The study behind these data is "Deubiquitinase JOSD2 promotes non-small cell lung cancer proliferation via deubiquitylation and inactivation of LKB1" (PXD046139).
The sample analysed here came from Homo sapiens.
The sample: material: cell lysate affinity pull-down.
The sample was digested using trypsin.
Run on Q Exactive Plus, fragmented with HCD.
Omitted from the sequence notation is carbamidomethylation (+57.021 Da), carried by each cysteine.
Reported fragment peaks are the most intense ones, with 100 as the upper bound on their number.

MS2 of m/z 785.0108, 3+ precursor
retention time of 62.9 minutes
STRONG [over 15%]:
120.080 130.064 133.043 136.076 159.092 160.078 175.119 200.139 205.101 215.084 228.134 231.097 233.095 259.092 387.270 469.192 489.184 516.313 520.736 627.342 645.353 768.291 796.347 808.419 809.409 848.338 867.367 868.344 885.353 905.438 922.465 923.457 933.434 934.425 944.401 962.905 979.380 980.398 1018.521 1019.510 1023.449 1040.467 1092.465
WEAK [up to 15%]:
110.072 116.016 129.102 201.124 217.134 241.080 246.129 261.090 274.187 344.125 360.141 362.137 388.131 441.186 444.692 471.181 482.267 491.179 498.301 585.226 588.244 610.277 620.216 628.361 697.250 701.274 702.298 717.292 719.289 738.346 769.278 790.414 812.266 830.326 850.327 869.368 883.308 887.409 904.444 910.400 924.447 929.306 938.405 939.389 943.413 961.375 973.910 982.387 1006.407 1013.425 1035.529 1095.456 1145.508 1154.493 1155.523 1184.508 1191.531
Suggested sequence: NISNPPDMSGWNPFGEDNFSK
Reliability: very strong
Also possible: -
Modified residues: none | Theoretical neutral mass: 2352.0117 Da | Error: -0.5 ppm | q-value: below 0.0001 | Species: Homo sapiens | Observed mass: 2352.011 Da | Order not fixed by the main ion series: N1-I2, S3-N4, P5-D7, S9-G10, G15-E16, D17-K21
Annotated peaks: y9 = 1040.467; a2 = 200.139; immonium W = 159.092; b2 = 228.134; y7 = 796.347; y9++ = 520.736; y17++ = 962.905; y9-NH3 = 1023.449; immonium F = 120.080; b10 = 1013.425; y5 = 610.277; y10 = 1154.493; b9-H2O = 938.405; y1-H2O = 129.102; b8 = 869.368; int(PDM) = 344.125; y8 = 943.413; b9-NH3 = 939.389; b7 = 738.346